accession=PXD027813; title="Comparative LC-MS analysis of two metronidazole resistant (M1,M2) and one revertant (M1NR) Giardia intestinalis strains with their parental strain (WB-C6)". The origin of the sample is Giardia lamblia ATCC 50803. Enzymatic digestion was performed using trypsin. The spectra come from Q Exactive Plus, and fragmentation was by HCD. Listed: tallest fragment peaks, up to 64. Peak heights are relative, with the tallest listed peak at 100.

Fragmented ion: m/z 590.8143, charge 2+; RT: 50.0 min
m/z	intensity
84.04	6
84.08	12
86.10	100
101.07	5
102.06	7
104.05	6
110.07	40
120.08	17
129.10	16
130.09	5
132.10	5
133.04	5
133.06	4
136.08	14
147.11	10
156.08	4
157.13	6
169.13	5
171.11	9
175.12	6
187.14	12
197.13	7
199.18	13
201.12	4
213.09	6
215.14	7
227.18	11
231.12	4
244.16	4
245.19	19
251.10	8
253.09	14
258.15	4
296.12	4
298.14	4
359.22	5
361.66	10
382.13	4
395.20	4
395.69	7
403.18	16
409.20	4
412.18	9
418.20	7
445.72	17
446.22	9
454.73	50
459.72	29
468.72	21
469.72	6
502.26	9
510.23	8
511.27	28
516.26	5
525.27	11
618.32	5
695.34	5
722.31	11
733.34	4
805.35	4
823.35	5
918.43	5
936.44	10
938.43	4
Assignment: HDEKPDTILL
ID confidence: 0.99
Modified residues: none
Theoretical neutral mass: 1179.6136 Da
Error: +0.4 ppm
Bond coverage: 7 of 9
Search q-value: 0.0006
Protein: Kinase, NEK (GL50803_0016824, A8BFX3)
Protein's organism: Giardia intestinalis
Stretches of unproven order: H1-D2, P5-D6
Labelled peaks: 84.04 (imm(E-H2O)), 84.08 (imm(K-NH3)), 86.10 (imm(L/I)), 102.06 (imm(E)), 110.07 (imm(H)), 132.10 (y1+), 187.14 (int TI-CO), 197.13 (int TI-H2O), 213.09 (int PD), 215.14 (int TI), 227.18 (y2-H2O+), 245.19 (y2+), 253.09 (b2+), 258.15 (int EK), 361.66 (b6++), 382.13 (b3+), 403.18 (b7-H2O++), 412.18 (b7++), 459.72 (b8-H2O++), 468.72 (b8++), 510.23 (b4+), 516.26 (b9-H2O++), 525.27 (b9++), 722.31 (b6+), 805.35 (b7-H2O+), 823.35 (b7+), 918.43 (b8-H2O+), 936.44 (b8+)